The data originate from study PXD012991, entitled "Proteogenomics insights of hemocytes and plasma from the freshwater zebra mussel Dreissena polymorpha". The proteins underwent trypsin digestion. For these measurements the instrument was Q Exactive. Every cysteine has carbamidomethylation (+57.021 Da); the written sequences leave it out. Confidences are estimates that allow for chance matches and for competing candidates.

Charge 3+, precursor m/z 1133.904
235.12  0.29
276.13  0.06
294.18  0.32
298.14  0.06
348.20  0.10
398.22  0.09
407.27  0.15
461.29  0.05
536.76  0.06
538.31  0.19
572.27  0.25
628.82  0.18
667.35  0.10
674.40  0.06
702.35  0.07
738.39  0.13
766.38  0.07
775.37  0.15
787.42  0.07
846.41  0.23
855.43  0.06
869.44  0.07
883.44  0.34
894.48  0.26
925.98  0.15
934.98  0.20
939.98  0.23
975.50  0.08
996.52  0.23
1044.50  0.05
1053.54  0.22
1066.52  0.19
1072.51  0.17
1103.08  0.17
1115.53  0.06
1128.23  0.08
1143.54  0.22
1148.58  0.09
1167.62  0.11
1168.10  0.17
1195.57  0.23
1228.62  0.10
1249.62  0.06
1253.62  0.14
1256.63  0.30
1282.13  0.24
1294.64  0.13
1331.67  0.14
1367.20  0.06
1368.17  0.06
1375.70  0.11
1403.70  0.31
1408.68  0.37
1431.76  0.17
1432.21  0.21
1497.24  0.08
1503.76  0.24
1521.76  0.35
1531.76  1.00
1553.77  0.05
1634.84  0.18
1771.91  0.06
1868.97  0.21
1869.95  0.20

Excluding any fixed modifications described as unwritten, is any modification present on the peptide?
None to report.

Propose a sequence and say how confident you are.
VGGERFEAPEALFQPHLINVEGDGVAEMLFK (0.99)

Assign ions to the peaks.
294.18 y2, 407.27 y3, 538.31 y4, 667.35 y5, 738.39 y6, 894.48 y8, 1066.52 y10, 1195.57 y11, 1294.64 y12, 1408.68 y13, 1521.76 y14, 1634.84 y15, 1771.91 y16, 1868.97 y17, 934.98 y17(2+), 775.37 b7, 846.41 b8, 1072.51 b10, 536.76 b10(2+), 1143.54 b11, 572.27 b11(2+), 1256.63 b12, 628.82 b12(2+), 1403.70 b13, 702.35 b13(2+), 1531.76 b14, 766.38 b14(2+), 883.44 b16(2+), 939.98 b17(2+), 996.52 b18(2+), 1053.54 b19(2+), 1103.08 b20(2+), 1253.62 b23(2+), 1282.13 b24(2+), 1331.67 b25(2+), 1497.24 b28(2+), 1553.77 b29(2+), 1503.76 y14-18, 925.98 y17-18(2+), 1375.70 a13, 1128.23 precursor-17(3+), 235.12 internal PH, 276.13 internal FQ, 298.14 internal EAP, 348.20 internal PHL, 461.29 internal PHLI, 674.40 internal PHLINV

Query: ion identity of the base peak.
The annotation at m/z 1531.76 is b14, which stands for the first 14 residues (VGGERFEAPEALFQ), charge 1+.

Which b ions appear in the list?
b7, b8, b10, b11, b12, b13, b14, b16, b17, b18, b19, b20, b23, b24, b25, b28 and b29.